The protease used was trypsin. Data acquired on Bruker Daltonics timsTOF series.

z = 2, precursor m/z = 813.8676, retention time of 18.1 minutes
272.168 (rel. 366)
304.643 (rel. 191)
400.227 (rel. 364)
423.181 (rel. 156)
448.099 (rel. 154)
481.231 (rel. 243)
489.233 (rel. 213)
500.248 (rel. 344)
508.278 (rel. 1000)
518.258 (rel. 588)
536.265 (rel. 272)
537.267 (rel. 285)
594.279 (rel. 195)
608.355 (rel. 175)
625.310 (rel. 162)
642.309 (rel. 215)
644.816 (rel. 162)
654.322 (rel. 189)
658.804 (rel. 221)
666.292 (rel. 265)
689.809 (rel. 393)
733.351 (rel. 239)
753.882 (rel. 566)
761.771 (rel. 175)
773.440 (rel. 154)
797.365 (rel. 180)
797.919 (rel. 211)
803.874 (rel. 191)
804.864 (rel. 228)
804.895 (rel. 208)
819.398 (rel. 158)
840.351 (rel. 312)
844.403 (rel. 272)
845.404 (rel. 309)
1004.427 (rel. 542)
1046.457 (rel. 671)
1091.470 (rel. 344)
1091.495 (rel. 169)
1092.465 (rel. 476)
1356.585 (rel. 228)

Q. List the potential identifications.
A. {"TFSSLSC(+57.02)GGGC(+57.02)LQPR": "99%"}

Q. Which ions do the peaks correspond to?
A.
- y2, 272.168
- y3, 400.227
- b4, 423.181
- b5-H2O, 518.258
- b5, 536.265
- y13²⁺, 689.809
- parent-H2O²⁺, 804.864
- b8, 840.351
- y8, 844.403
- y9, 1004.427
- y10, 1091.470

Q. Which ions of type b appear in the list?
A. b4, b5 and b8.

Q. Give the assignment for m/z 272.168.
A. m/z: 272.168 | Ion: y2 | Description: the last 2 residues (PR), charge 1+

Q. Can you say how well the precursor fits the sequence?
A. The m/z should be 813.8718 in theory, so the error is -5.1 ppm.

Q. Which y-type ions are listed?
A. y2, y3, y8, y9, y10 and y13.